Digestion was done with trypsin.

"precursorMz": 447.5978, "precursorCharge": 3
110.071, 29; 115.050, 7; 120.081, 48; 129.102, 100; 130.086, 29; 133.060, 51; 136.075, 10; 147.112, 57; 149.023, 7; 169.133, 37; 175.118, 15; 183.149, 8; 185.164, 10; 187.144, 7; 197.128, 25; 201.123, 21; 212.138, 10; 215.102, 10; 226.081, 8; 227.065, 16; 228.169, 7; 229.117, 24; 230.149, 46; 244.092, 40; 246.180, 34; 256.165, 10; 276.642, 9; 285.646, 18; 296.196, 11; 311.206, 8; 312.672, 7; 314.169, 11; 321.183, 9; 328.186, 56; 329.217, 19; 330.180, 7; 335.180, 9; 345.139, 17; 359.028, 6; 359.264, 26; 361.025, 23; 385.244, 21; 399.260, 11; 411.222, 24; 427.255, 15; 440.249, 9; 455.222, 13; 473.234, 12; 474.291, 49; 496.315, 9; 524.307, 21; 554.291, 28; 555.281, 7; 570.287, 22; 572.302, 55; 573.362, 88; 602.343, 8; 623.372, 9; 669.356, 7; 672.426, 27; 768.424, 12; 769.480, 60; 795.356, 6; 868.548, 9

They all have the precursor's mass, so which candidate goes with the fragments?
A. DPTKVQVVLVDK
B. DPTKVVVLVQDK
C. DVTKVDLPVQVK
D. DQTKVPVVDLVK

Choose D, DQTKVPVVDLVK. Matches (b and y ions) = 7 for A, 2 for B, 3 for C and 16 for D.

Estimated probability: 0.99
Fragment ions:
* 129.10 = y1-H2O
* 573.36 = y5
* 769.48 = y7
* 147.11 = y1
* 328.19 = internal VDL
* 572.30 = b5
* 474.29 = y4
* 230.15 = internal TK
* 244.09 = b2
* 169.13 = internal VP-CO
* 246.18 = y2
* 130.09 = y1-NH3
* 554.29 = b5-H2O
* 672.43 = y6
* 359.26 = y3
* 197.13 = internal VP
* 411.22 = internal PVVD
* 229.12 = internal DL
* 524.31 = internal PVVDL
* 201.12 = internal DL-CO
* 385.24 = y7++
* 329.22 = internal TKV
* 345.14 = b3
* 227.07 = b2-NH3
* 427.26 = internal VVDL
* 455.22 = b4-H2O
* 473.23 = b4
* 768.42 = b7
* 314.17 = internal VVD
* 296.20 = internal VPV
* 215.10 = internal VD
* 212.14 = internal TK-H2O
* 868.55 = y8
* 335.18 = b6++
* 623.37 = internal PVVDLV
* 226.08 = b2-H2O
* 311.21 = internal TKV-H2O
* 228.17 = y2-H2O
* 669.36 = b6
* 555.28 = b5-NH3